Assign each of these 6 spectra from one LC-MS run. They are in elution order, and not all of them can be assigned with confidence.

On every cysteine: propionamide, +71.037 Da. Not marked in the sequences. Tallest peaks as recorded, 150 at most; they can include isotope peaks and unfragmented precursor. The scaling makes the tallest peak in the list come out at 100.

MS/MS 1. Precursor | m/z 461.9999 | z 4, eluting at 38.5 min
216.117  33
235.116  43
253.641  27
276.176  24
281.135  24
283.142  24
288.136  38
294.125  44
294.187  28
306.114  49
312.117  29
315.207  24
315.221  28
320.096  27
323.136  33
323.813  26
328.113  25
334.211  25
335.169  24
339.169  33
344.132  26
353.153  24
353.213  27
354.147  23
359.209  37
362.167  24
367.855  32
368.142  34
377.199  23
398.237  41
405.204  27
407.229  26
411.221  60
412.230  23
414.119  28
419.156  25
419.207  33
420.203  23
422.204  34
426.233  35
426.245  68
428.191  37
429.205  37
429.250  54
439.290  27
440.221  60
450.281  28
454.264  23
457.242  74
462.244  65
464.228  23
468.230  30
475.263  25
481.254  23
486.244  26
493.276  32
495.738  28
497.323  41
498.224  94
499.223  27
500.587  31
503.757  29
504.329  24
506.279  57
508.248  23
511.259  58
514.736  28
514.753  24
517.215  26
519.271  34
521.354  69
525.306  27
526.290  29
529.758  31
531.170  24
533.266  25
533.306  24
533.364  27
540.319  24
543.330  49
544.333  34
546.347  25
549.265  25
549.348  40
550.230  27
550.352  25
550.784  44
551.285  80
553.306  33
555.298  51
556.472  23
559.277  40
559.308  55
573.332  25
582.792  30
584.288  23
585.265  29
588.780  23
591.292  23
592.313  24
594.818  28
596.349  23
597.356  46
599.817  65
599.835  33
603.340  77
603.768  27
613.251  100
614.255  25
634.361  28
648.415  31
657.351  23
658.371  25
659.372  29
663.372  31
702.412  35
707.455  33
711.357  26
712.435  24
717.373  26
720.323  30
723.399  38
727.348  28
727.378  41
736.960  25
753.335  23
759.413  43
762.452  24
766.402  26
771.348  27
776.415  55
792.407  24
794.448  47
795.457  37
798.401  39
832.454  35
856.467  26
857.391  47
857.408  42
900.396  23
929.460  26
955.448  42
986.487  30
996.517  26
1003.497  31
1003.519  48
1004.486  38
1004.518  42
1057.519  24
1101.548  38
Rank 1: no reliable match

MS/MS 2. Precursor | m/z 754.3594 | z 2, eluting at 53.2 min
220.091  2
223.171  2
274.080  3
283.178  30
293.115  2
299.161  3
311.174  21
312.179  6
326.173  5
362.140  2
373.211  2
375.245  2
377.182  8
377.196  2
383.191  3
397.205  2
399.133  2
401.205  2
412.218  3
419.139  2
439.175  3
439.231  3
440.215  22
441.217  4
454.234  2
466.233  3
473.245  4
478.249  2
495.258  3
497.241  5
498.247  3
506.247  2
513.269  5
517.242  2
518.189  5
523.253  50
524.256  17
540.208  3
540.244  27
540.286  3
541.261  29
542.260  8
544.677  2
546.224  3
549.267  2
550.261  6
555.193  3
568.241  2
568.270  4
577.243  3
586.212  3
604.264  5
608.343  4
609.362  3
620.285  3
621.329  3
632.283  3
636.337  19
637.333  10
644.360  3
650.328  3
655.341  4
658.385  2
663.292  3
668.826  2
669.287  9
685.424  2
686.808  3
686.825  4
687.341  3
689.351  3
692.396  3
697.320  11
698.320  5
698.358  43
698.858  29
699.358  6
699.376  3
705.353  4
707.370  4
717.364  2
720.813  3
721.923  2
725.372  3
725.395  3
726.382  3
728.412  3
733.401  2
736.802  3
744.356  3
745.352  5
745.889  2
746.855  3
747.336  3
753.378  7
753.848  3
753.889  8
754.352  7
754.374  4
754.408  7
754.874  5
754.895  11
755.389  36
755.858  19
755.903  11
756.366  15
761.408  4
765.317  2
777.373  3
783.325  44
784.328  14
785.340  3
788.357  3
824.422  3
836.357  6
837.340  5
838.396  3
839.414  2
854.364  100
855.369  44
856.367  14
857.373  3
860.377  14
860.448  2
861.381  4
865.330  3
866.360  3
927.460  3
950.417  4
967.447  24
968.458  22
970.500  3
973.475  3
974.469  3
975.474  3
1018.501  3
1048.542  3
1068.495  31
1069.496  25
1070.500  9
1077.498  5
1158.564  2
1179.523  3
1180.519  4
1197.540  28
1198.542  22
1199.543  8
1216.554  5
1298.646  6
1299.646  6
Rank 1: unidentified

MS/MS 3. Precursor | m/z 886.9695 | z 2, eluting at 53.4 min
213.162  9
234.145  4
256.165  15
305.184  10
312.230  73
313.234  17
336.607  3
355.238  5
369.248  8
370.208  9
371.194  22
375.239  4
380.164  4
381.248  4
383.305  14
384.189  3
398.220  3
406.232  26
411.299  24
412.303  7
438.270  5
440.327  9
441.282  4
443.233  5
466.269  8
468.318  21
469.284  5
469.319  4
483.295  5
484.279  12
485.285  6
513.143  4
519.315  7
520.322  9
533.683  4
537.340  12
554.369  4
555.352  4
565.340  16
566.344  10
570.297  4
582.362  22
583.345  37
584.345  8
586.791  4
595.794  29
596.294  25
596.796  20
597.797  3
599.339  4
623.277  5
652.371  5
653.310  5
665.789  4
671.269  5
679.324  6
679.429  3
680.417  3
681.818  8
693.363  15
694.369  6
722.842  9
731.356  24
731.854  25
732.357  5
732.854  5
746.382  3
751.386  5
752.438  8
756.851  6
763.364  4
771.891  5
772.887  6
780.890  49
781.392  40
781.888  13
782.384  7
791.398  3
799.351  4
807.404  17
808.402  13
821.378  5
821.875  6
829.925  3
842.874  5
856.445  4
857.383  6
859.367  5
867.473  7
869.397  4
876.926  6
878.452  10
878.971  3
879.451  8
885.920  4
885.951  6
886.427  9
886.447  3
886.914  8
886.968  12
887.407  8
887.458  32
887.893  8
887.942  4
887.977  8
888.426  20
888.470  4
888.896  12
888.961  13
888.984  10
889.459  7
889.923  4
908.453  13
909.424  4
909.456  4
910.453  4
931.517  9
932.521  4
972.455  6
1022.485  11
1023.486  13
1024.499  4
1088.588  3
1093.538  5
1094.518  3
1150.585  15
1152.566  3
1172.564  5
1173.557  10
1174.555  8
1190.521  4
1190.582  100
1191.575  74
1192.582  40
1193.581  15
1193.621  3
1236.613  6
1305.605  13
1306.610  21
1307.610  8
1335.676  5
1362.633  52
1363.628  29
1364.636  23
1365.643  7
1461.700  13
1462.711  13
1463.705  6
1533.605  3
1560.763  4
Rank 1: unassigned

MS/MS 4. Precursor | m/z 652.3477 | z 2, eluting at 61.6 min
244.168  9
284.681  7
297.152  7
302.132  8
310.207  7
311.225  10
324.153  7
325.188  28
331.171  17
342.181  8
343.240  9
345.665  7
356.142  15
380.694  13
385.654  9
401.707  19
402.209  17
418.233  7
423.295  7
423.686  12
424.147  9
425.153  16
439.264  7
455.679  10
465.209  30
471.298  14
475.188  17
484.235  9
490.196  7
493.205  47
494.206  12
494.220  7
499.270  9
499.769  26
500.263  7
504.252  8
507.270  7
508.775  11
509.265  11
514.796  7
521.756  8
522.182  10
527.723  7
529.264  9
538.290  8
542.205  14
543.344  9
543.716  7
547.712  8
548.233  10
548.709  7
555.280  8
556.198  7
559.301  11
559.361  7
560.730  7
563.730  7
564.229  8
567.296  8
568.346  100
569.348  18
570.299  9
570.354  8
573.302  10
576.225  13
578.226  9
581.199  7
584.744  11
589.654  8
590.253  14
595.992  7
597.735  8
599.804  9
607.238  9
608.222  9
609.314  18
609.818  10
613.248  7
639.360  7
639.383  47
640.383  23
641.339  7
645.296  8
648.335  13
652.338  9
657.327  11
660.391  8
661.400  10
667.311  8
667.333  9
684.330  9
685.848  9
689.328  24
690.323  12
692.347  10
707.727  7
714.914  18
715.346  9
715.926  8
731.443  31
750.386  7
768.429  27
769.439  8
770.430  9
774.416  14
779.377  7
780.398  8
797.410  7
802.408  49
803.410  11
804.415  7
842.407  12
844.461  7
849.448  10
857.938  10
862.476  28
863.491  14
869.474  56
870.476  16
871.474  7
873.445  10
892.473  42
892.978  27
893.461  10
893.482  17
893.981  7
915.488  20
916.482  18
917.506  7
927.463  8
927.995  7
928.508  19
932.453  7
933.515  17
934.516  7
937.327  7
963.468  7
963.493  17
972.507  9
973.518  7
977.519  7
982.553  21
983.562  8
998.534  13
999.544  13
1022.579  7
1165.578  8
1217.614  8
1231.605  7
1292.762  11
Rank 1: unknown
A peptide near this m/z would explain some peaks: VAPEEHPVLLTEAPLNPK/3 at m/z 652.03, with y5 at 568.346 | y6 at 639.383 | y7 at 768.429 | y8 at 869.474 | y9 at 982.553

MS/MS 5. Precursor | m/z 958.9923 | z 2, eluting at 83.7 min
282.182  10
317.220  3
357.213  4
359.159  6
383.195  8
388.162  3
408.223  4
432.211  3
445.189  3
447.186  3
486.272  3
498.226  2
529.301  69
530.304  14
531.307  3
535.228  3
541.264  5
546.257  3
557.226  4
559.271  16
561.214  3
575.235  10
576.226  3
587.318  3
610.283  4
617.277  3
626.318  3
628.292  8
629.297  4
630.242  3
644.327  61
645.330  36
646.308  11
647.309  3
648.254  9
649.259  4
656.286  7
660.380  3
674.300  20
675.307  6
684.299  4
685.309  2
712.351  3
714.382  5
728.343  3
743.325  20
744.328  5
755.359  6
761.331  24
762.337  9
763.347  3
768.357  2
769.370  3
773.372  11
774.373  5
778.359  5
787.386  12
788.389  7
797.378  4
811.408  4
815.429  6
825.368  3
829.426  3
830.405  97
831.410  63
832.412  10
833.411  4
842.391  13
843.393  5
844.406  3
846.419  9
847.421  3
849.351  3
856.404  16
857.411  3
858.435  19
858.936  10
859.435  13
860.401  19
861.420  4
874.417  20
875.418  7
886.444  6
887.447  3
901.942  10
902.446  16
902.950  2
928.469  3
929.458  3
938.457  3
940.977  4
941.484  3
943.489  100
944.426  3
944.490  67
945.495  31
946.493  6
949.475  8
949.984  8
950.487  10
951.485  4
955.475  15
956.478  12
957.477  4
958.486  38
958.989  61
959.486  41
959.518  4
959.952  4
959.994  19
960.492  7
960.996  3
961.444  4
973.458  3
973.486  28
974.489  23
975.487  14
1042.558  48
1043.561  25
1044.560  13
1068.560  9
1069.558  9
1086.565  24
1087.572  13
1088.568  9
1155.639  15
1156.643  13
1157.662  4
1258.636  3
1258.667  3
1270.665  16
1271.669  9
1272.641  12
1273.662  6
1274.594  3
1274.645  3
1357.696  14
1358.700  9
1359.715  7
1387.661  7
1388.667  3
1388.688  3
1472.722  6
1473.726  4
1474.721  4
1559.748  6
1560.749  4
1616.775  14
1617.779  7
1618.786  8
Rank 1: no confident match
A peptide near this m/z would explain some peaks: ISVGSDSDLVIWDPDAVK/2 at m/z 958.49, with y3 at 317.220 | b4 at 357.213 | y5 at 529.301 | b6 at 559.271 | y6 at 644.327 | b7 at 646.308 | b8 at 761.331 | y7 at 830.405 | b9 at 874.417 | y8 at 943.489 | b10 at 973.486 | y9 at 1042.558 | b11 at 1086.565 | y10 at 1155.639 | y11 at 1270.665 | b12 at 1272.641 | y12 at 1357.696 | y13 at 1472.722 | y15 at 1616.775

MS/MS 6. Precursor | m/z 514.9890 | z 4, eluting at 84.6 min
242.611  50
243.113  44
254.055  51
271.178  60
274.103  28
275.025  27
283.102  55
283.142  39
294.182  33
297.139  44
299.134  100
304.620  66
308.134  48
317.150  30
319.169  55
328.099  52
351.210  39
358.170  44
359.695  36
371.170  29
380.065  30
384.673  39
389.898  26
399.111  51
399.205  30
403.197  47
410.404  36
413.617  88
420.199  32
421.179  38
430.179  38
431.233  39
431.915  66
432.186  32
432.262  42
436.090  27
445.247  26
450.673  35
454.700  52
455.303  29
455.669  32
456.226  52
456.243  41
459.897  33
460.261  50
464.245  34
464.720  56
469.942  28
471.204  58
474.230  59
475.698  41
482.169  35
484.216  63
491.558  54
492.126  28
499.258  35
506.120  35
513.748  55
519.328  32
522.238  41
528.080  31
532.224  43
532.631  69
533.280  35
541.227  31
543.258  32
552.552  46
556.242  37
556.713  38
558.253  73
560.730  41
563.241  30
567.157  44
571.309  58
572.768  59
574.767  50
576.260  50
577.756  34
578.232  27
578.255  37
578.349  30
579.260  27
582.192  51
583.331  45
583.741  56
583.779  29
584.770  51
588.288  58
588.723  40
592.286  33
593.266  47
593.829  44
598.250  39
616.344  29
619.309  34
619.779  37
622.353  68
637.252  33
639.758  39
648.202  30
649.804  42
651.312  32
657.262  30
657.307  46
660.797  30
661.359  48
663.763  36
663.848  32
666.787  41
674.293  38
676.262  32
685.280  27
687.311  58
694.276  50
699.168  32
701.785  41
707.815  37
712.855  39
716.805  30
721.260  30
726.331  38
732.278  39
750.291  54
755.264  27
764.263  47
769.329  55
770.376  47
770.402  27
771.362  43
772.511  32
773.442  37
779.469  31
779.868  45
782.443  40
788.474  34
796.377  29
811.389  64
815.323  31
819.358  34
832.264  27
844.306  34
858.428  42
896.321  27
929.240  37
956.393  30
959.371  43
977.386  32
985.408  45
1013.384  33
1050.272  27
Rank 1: no confident match

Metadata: The sample under study is from Homo sapiens. Sample details: material: cerebral cortex; clinical group: Alzheimer disease; extract: sarkosyl-insoluble fraction. The peptides result from digestion with trypsin. Mass spectrometer used: timsTOF Pro.